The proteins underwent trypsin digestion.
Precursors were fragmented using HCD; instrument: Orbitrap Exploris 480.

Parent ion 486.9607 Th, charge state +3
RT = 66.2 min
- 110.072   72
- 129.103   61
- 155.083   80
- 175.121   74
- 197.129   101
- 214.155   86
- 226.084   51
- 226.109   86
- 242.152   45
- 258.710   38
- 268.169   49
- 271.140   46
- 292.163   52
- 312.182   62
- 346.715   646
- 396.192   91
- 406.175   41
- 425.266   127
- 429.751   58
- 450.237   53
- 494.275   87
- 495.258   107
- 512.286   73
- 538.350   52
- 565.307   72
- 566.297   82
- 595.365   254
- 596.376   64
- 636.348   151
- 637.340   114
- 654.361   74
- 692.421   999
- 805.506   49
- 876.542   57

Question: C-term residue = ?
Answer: Arginine (R)

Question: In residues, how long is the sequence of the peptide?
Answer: Number of residues: 14.

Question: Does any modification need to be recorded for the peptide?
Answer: No reportable modification.

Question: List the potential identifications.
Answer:
1. QIGNVAALPGIIHR (99%)

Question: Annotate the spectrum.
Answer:
immonium H: 110.07
internal PG: 155.08
y1: 175.12
a2: 214.16
b2: 242.15
internal LPG: 268.17
internal GNV: 271.14
y2: 312.18
y6^2+: 346.72
b4-17: 396.19
y3: 425.27
b5-18: 494.28
b5-17: 495.26
b5: 512.29
y4: 538.35
b6-18: 565.31
b6-17: 566.30
y5: 595.37
b7-18: 636.35
b7-17: 637.34
b7: 654.36
y6: 692.42
y7: 805.51
y8: 876.54

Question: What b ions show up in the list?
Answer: b2, b5 and b7.

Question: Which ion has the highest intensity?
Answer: Ion: y6. m/z: 692.421. Corresponds to the last 6 residues (PGIIHR), charge 1+.

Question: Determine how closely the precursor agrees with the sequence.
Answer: We calculate m/z 486.9562, so the error is +9.3 ppm.